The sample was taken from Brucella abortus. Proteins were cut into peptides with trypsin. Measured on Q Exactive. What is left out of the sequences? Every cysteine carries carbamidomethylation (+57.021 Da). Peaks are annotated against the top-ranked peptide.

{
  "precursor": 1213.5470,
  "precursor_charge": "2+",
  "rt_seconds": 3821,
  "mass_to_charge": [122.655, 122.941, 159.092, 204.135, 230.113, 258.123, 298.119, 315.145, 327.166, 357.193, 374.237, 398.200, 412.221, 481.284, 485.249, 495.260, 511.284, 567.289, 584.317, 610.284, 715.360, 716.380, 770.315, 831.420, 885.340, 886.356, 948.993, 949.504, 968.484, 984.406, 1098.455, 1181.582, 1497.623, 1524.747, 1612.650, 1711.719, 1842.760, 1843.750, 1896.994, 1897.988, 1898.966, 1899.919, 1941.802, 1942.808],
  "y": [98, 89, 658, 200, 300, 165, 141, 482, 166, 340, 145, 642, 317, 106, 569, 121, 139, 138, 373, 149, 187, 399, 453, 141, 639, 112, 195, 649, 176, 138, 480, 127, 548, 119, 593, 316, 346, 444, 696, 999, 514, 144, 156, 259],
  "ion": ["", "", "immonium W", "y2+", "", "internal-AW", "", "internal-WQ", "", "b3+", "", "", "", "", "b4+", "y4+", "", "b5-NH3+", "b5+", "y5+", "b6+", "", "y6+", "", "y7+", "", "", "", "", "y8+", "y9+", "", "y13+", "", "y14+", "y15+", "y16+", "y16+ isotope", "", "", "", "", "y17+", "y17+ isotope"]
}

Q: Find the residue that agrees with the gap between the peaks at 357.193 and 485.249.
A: Subtraction gives 128.056, which matches the residue mass of glutamine (Q) (128.059).

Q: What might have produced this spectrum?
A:
- VAWQVMVDGNLDNVDCDYQGK (prob. 99%)

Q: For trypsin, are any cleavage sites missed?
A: No missed cleavages.

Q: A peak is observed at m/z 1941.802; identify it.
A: What appears at m/z 1941.802 is y17+, namely the last 17 residues (VMVDGNLDNVDCDYQGK), charge 1+.